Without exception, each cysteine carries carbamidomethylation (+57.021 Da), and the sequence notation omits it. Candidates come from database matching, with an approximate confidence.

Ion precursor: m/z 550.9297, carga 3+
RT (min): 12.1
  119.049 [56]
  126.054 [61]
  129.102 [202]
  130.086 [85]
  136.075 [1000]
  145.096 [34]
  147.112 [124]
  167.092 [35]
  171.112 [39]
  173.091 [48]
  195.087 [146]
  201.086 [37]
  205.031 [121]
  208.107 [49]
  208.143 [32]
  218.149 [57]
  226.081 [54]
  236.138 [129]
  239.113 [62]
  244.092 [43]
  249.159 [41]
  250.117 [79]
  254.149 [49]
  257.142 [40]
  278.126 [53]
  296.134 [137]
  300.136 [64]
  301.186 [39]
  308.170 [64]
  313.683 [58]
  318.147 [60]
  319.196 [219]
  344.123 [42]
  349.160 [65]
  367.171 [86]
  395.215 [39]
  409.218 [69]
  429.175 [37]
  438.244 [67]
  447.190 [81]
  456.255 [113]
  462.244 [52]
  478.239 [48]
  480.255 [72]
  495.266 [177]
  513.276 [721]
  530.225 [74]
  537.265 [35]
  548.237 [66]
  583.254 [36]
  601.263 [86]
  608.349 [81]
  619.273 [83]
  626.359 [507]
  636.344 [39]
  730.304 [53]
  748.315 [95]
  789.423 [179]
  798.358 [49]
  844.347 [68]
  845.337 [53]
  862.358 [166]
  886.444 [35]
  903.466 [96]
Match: (ac)-M(ox)KETAENYLGHTAK (very high)
Elemental formula: C70H111N19O25S | Matched intensity: 86% | Protein: Stress-70 protein, mitochondrial (Hspa9, P38647) | Residues: 174-187 | Taxon: Mus musculus | Precursor neutral mass: 1649.767 Da
Peak identities: 136.075 imm Y, 513.276 y5, 626.359 y6, 319.196 y3, 129.102 y1-H2O, 789.423 y7, 495.266 y5-H2O, 862.358 b7, 195.087 int GH, 296.134 int GHT, 147.112 y1, 456.255 y4, 903.466 y8, 748.315 b6, 367.171 int GHTA, 601.263 b5-H2O, 130.086 y1-NH3, 619.273 b5, 447.190 b3, 608.349 y6-H2O, 530.225 b4-H2O, 409.218 int LGHT, 844.347 b7-H2O, 438.244 y4-H2O, 548.237 b4, 300.136 b2-H2O, 308.170 int LGH, 239.113 int HT, 318.147 b2, 313.683 y6++, 218.149 y2, 226.081 int EN-H2O, 278.126 int GHT-H2O, 730.304 b6-H2O, 845.337 b7-NH3, 254.149 b2-CH4SO, 798.358 b7-CH4SO, 173.091 int TA, 244.092 int EN, 257.142 y5++, 395.215 y7++, 301.186 y3-H2O, 171.112 int LG, 201.086 int AE, 429.175 b3-H2O, 886.444 y8-NH3, 167.092 int GH-CO, 145.096 int TA-CO

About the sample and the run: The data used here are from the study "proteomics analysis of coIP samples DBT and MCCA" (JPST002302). Species: Mus musculus. The sample: genotype: wild type; treatment: anti-DBT antibody pull-down. The enzyme used for digestion was trypsin. Fragmentation: HCD; instrument: Q Exactive.